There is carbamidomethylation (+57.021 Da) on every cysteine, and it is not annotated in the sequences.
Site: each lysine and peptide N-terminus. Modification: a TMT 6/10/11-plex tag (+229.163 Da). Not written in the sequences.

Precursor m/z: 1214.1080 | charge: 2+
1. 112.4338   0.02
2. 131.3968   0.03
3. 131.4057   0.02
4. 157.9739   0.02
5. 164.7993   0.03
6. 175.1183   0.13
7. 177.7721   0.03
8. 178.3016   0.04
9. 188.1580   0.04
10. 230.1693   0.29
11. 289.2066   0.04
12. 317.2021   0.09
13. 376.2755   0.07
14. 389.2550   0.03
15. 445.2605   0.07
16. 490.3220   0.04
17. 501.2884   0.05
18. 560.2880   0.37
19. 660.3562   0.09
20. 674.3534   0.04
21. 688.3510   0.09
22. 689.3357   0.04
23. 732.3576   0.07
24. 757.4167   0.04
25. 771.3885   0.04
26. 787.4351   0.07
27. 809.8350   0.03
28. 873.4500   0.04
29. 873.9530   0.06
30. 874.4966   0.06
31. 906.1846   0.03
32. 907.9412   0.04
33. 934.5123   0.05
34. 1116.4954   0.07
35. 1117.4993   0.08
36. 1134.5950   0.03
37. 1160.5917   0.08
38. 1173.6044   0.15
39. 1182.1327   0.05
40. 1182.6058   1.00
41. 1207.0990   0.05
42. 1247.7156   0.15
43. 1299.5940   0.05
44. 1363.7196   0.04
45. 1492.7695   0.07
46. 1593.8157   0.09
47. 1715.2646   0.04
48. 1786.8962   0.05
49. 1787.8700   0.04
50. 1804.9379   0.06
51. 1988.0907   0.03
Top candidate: SQDQM[+15.9949]TEDLSLFLGNNTIR (prob. 99%)
PTMs: oxidation on M5 | Chemical formula: C99[13C]4H168N27[15N]O37S | Monoisotopic mass: 2426.1950 Da | Matched intensity: 39% | Backbone bonds with an ion: 10 of 18 | Neutral mass: 2426.201 Da | Order not shown by the fragments: M5-D8, L9-L11, G14-N16, T17-I18
Annotated peaks:
560.2880: b3
230.1693: cleaved tag
1247.7156: y11
175.1183: y1
317.2021: b1
688.3510: b4
660.3562: a4
1117.4993: b8-64 isotope
445.2605: b2
1116.4954: b8-64
787.4351: y7
934.5123: y8
289.2066: a1
771.3885: b5-64
674.3534: y6
389.2550: y3

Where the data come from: Species listed for the study: Homo sapiens and Mus musculus. The proteins underwent trypsin digestion. Dissociation method: HCD.